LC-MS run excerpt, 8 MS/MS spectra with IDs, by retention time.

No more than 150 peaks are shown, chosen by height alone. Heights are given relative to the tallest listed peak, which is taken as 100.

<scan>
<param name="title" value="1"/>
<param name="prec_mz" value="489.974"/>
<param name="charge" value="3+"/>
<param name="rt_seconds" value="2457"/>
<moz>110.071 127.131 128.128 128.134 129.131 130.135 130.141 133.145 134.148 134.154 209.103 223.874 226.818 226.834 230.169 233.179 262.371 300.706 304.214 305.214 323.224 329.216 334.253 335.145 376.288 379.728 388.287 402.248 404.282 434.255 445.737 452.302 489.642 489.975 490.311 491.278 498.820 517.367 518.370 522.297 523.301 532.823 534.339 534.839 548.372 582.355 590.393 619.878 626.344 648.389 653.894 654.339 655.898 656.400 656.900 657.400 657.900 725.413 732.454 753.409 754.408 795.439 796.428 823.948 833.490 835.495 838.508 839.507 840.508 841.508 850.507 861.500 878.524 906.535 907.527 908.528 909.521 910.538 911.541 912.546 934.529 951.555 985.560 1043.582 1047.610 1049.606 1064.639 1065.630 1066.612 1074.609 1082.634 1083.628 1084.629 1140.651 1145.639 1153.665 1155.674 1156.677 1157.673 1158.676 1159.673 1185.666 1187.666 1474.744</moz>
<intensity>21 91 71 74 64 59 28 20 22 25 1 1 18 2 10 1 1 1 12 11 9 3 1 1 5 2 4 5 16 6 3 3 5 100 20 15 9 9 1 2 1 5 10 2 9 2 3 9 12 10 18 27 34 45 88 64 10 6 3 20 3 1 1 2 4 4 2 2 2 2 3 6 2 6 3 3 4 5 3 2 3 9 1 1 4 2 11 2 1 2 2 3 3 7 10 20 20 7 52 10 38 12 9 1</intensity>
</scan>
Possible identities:
- [TMTpro]-VITGGEK[TMTpro]R	90%
Formula: C52[13C]14H116N14[15N]4O18
Identified fragments:
127.131,tag reporter
128.128,tag reporter
128.134,tag reporter
129.131,tag reporter
130.135,tag reporter
130.141,tag reporter
133.145,tag reporter
134.148,tag reporter
134.154,tag reporter
304.214,y2²⁺
305.214,intact tag
376.288,a1
404.282,b1
489.975,precursor³⁺
490.311,precursor³⁺+i
517.367,b2
518.370,b2+i
532.823,y7²⁺
590.393,y2-NH3
732.454,b5
850.507,y5
861.500,b6
934.529,y6-NH3
951.555,y6
1047.610,y7-NH3
1064.639,y7

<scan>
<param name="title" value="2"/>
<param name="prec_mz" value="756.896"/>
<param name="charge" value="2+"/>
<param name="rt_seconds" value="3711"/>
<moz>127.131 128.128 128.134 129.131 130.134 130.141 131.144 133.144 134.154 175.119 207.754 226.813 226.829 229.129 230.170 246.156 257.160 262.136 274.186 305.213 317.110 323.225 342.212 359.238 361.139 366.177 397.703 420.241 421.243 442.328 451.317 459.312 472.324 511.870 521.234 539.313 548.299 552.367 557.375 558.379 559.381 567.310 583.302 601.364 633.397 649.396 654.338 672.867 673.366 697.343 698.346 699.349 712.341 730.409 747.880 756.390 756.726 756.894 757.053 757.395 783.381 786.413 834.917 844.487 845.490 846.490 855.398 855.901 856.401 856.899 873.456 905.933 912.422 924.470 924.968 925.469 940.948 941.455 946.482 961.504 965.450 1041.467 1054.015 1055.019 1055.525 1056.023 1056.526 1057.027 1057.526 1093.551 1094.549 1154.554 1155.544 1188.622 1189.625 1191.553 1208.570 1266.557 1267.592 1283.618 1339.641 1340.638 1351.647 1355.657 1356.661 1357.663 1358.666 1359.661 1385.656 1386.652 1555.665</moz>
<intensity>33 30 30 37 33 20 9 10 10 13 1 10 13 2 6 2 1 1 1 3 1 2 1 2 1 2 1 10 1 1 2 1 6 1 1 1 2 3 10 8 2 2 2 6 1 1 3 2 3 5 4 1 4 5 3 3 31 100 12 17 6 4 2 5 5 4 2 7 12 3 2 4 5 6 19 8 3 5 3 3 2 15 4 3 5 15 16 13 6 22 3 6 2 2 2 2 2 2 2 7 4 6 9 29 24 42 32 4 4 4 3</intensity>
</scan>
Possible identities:
- [TMTpro]-DFSEEEIIAR	99%
Formula: C60[13C]7H106N14[15N]2O23
Identified fragments:
127.131,tag reporter
128.128,tag reporter
128.134,tag reporter
129.131,tag reporter
130.134,tag reporter
130.141,tag reporter
131.144,tag reporter
133.144,tag reporter
134.154,tag reporter
175.119,y1
229.129,y2-NH3
246.156,y2
305.213,intact tag
342.212,y3-NH3
359.238,y3
420.241,b1
421.243,b1+i
472.324,y4
539.313,a2
567.310,b2
601.364,y5
654.338,b3
730.409,y6
756.894,precursor²⁺
757.395,precursor²⁺+i
783.381,b4
912.422,b5
946.482,y8
1041.467,b6
1093.551,y9
1094.549,y9+i
1154.554,b7

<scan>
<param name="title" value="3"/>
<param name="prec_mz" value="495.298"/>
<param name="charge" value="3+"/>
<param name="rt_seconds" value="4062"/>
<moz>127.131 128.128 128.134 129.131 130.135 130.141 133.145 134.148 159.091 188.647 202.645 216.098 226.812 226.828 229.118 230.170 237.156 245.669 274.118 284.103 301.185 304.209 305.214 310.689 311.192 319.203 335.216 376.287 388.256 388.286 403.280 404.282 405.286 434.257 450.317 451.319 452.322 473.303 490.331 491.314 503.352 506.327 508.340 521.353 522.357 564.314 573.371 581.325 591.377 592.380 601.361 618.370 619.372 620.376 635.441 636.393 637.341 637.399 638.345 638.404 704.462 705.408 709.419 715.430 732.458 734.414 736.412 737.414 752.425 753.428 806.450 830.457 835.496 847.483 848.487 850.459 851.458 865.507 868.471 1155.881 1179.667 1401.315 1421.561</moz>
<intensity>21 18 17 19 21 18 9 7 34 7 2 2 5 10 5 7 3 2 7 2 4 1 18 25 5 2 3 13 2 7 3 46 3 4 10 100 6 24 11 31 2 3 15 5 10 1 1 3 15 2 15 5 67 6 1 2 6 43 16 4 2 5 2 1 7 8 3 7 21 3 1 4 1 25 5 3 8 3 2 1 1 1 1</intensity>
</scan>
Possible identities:
- [TMTpro]-VSQLDWK[TMTpro]	99%
Formula: C56[13C]14H112N12[15N]4O18
Identified fragments:
127.131,tag reporter
128.128,tag reporter
128.134,tag reporter
129.131,tag reporter
130.135,tag reporter
130.141,tag reporter
133.145,tag reporter
134.148,tag reporter
159.091,Imm-W
216.098,internal SQ
229.118,internal LD
305.214,intact tag
310.689,y2-NH3²⁺
311.192,y2-NH3²⁺+i
319.203,y2²⁺
376.287,a1
404.282,b1
405.286,b1+i
451.319,y1
452.322,y1+i
473.303,b2-H2O
491.314,b2
591.377,a3
592.380,a3+i
601.361,b3-H2O
619.372,b3
620.376,b3+i
637.399,y2
638.404,y2+i
704.462,a4
715.430,b4-NH3
732.458,b4
734.414,y3-H2O
752.425,y3
753.428,y3+i
830.457,b5-NH3
847.483,b5
848.487,b5+i
865.507,y4
Another precursor seems to contribute: [TMTpro]-EFGVNLAK[TMTpro], 3+, precursor 495.97. Ions: y2 522.357, b2 581.325, y3 635.441, b3 638.345, b4 737.414, b5 851.458

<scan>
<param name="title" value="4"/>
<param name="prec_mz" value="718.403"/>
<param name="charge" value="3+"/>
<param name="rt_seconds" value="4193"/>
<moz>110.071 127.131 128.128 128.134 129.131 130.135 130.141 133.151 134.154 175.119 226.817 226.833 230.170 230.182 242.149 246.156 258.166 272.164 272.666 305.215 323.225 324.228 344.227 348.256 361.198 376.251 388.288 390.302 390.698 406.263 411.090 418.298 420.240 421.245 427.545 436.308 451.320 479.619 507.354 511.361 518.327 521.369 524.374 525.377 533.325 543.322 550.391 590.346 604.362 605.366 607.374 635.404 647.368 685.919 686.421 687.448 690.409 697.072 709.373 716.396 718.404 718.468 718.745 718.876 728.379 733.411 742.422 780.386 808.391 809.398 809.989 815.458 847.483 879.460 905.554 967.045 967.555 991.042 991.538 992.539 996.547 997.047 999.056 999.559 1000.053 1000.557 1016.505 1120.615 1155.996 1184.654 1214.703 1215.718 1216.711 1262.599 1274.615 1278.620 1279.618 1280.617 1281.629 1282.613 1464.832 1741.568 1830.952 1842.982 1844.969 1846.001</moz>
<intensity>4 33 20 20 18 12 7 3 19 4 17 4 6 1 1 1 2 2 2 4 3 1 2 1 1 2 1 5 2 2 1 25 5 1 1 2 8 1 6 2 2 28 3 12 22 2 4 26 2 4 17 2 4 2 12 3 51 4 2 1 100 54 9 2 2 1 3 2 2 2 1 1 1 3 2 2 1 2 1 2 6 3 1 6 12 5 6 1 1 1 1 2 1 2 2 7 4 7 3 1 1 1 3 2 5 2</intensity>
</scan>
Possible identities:
- [TMTpro]-AM[Oxidation]QEVLQQFAHVK[TMTpro]	90%
Formula: C84[13C]14H159N21[15N]4O26S
Identified fragments:
110.071,Imm-H
127.131,tag reporter
128.128,tag reporter
128.134,tag reporter
129.131,tag reporter
130.135,tag reporter
130.141,tag reporter
133.151,tag reporter
134.154,tag reporter
305.215,intact tag
344.227,y3²⁺
348.256,a1
376.251,b1
451.320,y1
550.391,y2
687.448,y3
697.072,precursor-CH4SO³⁺
718.404,precursor³⁺
718.745,precursor³⁺+i
780.386,b4
815.458,b5-CH4SO
879.460,b5
905.554,y5
992.539,b6
1120.615,b7
1184.654,b8-CH4SO

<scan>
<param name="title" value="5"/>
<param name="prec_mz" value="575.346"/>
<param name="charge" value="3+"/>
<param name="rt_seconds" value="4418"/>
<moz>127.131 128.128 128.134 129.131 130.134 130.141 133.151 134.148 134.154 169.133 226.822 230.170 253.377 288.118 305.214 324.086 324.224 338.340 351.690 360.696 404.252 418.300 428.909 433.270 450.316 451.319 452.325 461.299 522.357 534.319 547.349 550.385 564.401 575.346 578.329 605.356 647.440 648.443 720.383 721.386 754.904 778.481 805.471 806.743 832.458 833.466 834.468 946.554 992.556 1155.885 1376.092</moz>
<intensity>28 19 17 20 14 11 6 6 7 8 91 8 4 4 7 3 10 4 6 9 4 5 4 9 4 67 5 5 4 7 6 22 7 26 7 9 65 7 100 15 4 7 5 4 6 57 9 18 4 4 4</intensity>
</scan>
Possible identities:
- [TMTpro]-QTADILMPVK[TMTpro]	99%
Formula: C65[13C]14H136N14[15N]4O21S
Identified fragments:
127.131,tag reporter
128.128,tag reporter
128.134,tag reporter
129.131,tag reporter
130.134,tag reporter
130.141,tag reporter
133.151,tag reporter
134.148,tag reporter
134.154,tag reporter
288.118,internal TAD
305.214,intact tag
324.224,y3²⁺
433.270,b1
451.319,y1
452.325,y1+i
534.319,b2
550.385,y2
575.346,precursor³⁺
605.356,b3
647.440,y3
648.443,y3+i
720.383,b4
721.386,b4+i
778.481,y4
805.471,a5
833.466,b5
834.468,b5+i
946.554,b6

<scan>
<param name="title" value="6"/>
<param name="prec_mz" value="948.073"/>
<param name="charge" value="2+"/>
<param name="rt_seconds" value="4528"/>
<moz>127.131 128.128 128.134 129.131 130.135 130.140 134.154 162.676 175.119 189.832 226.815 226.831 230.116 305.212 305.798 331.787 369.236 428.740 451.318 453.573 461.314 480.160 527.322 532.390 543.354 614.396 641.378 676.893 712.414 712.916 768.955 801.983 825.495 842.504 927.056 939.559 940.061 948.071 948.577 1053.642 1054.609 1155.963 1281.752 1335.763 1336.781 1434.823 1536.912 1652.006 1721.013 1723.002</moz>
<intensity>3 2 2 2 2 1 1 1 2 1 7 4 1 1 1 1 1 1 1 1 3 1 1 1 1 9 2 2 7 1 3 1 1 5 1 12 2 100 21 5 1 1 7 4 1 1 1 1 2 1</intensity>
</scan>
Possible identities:
- [TMTpro]-RVPLAPDIDAAIIAR	99%
Formula: C79[13C]7H148N22[15N]2O23
Identified fragments:
127.131,tag reporter
128.128,tag reporter
128.134,tag reporter
129.131,tag reporter
130.135,tag reporter
130.140,tag reporter
134.154,tag reporter
175.119,y1
305.212,intact tag
461.314,b1
527.322,b7²⁺
532.390,a2
543.354,y5
614.396,y6
641.378,b9²⁺
676.893,b10²⁺
712.414,b11²⁺
712.916,b11²⁺+i
768.955,b12²⁺
825.495,b13²⁺
842.504,y8
939.559,precursor-NH3²⁺
940.061,precursor-NH3²⁺+i
948.071,precursor²⁺
948.577,precursor²⁺+i
1053.642,b7
1281.752,b9
1335.763,y13
1434.823,y14
1536.912,b12
1721.013,b14

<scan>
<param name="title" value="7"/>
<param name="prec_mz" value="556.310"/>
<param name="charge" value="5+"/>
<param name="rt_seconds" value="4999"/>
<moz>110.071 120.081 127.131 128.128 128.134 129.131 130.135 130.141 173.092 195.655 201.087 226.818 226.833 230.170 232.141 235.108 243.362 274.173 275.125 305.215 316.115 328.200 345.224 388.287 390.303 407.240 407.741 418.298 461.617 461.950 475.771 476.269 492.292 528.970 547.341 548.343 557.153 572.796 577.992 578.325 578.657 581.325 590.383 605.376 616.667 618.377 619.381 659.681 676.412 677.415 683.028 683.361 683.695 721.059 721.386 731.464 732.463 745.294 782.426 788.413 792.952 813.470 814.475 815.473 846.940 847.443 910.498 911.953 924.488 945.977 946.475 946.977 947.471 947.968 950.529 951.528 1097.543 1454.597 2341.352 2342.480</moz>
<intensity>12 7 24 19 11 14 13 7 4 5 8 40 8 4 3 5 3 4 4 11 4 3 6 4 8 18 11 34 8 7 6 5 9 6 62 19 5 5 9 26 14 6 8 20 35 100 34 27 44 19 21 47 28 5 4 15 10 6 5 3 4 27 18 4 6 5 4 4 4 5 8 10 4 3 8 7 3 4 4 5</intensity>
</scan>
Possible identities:
- [TMTpro]-IEALAEDFSDK[TMTpro]HHALFLGR	99%
Formula: C114[13C]14H199N29[15N]4O35
Identified fragments:
110.071,Imm-H
120.081,Imm-F
127.131,tag reporter
128.128,tag reporter
128.134,tag reporter
129.131,tag reporter
130.135,tag reporter
130.141,tag reporter
173.092,internal EA-CO
201.087,internal EA
232.141,y2
235.108,internal FS
275.125,internal HH
305.215,intact tag
316.115,internal AED
328.200,y3-NH3
345.224,y3
390.303,a1
407.240,y7²⁺
407.741,y7²⁺+i
418.298,b1
461.617,y9³⁺
461.950,y9³⁺+i
475.771,y8²⁺
476.269,y8²⁺+i
492.292,y4
528.970,y11³⁺
547.341,b2
548.343,b2+i
577.992,y12³⁺
590.383,a3
605.376,y5
618.377,b3
619.381,b3+i
676.412,y6
677.415,y6+i
683.028,y15³⁺
683.361,y15³⁺+i
683.695,y15³⁺+2i
731.464,b4
732.463,b4+i
792.952,y11²⁺
813.470,y7
814.475,y7+i
815.473,y7+2i
950.529,y8
951.528,y8+i

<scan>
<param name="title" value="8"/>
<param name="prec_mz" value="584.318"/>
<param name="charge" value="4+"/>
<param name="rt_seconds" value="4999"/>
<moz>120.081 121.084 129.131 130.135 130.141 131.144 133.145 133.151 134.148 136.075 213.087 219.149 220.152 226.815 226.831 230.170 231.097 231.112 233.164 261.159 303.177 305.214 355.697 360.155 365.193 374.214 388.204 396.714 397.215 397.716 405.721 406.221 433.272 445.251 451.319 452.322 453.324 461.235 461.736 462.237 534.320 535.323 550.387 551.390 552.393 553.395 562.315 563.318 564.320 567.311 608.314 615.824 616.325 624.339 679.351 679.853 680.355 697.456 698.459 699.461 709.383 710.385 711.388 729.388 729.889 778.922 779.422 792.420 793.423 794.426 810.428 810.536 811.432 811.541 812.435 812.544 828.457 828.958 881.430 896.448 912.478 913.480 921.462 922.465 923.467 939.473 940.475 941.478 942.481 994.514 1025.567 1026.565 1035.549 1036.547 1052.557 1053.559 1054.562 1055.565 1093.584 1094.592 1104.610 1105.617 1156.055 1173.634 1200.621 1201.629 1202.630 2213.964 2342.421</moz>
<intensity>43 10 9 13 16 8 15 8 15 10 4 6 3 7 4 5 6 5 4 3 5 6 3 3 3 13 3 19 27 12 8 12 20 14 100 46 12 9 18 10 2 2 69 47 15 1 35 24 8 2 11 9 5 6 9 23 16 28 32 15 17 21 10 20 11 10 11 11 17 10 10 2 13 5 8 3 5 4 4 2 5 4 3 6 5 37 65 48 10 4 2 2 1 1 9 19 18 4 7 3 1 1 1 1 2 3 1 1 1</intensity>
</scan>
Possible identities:
- [TMTpro]-DFNEALVHQVVVAYAAGAR	99%
Formula: C99[13C]7H165N27[15N]2O30
Identified fragments:
120.081,Imm-F
121.084,Imm-F+i
129.131,tag reporter
130.135,tag reporter
130.141,tag reporter
131.144,tag reporter
133.145,tag reporter
133.151,tag reporter
134.148,tag reporter
136.075,Imm-Y
303.177,y3
305.214,intact tag
365.193,internal VHQ
374.214,y4
445.251,y5
567.311,b2
608.314,y6
615.824,b8²⁺
616.325,b8²⁺+i
679.351,y7
679.853,b9²⁺
680.355,b9²⁺+i
729.388,b10²⁺
729.889,b10²⁺+i
778.922,b11²⁺
779.422,b11²⁺+i
828.457,b12²⁺
828.958,b12²⁺+i
881.430,b5
994.514,b6
1093.584,b7
1094.592,b7+i
1104.610,y11
1105.617,y11+i
Another precursor seems to contribute: [TMTpro]-QEFTELFVK[TMTpro], 3+, precursor 583.67. Ions: y1 451.319, y2 550.387, b2 562.315, y3 697.456, b3 709.383, b4 810.428, y4 810.536, b5 939.473, b6 1052.557

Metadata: The sample was digested using trypsin. MS instrument: Orbitrap Fusion Lumos.